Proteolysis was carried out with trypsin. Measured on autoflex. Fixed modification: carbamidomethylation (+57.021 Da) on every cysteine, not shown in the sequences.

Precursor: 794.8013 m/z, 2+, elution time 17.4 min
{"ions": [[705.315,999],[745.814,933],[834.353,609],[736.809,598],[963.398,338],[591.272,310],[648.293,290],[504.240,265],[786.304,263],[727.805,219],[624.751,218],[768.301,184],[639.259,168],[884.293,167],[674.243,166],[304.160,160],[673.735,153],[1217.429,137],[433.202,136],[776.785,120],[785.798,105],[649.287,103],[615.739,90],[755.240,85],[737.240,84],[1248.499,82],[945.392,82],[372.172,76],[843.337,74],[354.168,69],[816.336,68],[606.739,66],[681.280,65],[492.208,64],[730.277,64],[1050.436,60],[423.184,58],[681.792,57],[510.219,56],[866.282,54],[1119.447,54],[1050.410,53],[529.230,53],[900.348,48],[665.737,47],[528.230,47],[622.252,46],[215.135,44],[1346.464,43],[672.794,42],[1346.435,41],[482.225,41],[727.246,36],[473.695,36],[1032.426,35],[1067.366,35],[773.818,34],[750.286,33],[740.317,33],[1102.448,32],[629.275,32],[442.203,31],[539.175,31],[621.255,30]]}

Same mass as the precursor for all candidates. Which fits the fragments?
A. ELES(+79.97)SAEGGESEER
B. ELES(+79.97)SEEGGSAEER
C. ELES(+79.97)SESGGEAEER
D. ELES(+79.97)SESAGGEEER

The peptide is ELES(+79.97)SEEGGSAEER (B).

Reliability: 95%
Peak assignments:
215.14,a2
304.16,y2
354.17,b3-H2O
372.17,b3
433.20,y3
473.70,y9-NH3++
504.24,y4
528.23,b5-H3PO4
539.18,b4
591.27,y5
624.75,y12-H3PO4++
648.29,y6
673.74,y12++
705.32,y7
730.28,y13++
737.24,b6-H2O
745.81,parent-H3PO4++
755.24,b6
785.80,parent-H2O++
786.30,parent-NH3++
816.34,y8-H2O
834.35,y8
843.34,b8-H3PO4
866.28,b7-H2O
884.29,b7
900.35,b9-H3PO4
945.39,y9-H2O
963.40,y9
1032.43,y10-H2O
1050.44,y10
1067.37,b10-H2O
1119.45,y11-H3PO4
1217.43,y11
1248.50,y12-H3PO4
1346.46,y12